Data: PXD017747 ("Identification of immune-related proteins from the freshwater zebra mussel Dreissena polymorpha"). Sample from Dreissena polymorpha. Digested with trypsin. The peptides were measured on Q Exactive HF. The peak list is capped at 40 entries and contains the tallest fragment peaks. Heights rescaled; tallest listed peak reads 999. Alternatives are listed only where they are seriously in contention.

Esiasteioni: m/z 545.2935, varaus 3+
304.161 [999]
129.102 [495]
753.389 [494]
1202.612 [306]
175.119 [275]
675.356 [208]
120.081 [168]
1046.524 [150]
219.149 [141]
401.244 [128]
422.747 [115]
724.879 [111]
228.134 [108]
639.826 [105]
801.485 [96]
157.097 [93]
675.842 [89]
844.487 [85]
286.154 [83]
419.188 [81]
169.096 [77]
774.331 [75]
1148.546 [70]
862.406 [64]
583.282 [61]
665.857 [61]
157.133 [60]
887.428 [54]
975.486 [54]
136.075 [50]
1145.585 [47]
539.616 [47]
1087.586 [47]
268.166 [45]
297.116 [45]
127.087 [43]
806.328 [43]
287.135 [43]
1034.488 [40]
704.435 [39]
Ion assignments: [(120.081, "imm(F)"), (129.102, "internal-GV-CO"), (157.097, "internal-GV"), (169.096, "b2-NH3"), (175.119, "y1"), (228.134, "internal-IN"), (268.166, "b3-NH3"), (286.154, "y2-H2O"), (287.135, "y2-NH3"), (304.161, "y2"), (419.188, "y3"), (539.616, "parent-NH3³⁺"), (583.282, "y9²⁺"), (639.826, "y10²⁺"), (665.857, "b12²⁺"), (724.879, "y12²⁺"), (753.389, "y13²⁺"), (774.331, "y6-NH3"), (887.428, "y7-NH3"), (1034.488, "y8-NH3")]
Best match: KGVAINFITRDDER - 0.99
Modified residues: none | Molecular formula: C70H116N22O23 | Calculated monoisotopic mass: 1632.8584 Da | Intensity explained: 65% | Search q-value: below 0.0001 | Taxon: Dreissena polymorpha | Order not shown by the fragments: V3-A4, N6-D11